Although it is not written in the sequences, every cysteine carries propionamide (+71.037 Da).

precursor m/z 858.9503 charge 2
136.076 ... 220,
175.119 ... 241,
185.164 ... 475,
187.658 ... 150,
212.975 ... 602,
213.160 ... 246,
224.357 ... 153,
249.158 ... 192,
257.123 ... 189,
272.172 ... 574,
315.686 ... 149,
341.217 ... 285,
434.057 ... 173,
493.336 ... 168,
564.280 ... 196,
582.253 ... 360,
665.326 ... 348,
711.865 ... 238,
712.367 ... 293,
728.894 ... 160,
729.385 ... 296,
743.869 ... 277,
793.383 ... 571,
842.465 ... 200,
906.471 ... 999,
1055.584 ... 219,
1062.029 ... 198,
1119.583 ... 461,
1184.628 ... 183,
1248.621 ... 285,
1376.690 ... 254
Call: IVQQENVIQTM(ox)ELR (99%)
Molecular formula: C72H125N21O25S; Mass error: -0.9 ppm; Intensity explained: 62%; Backbone bonds with an ion: 10 of 13; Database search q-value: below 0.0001; Protein's organism: Bos taurus
Fragment annotation: 906.471 y7+, 793.383 y6+, 185.164 a2+, 1119.583 y9+, 665.326 y5+, 729.385 y6-CH4SO+, 712.367 b6+, 1248.621 y10+, 341.217 b3+, 743.869 y12-H2O++, 1376.690 y11+, 213.160 b2+, 175.119 y1+, 1055.584 y9-CH4SO+, 564.280 y4+, 257.123 internal QQ, 1184.628 y10-CH4SO+

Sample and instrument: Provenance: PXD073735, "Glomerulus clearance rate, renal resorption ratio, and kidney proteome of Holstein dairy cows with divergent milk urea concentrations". The origin of the sample is Bos taurus. The protease used was trypsin. Spectrometer: Q Exactive HF.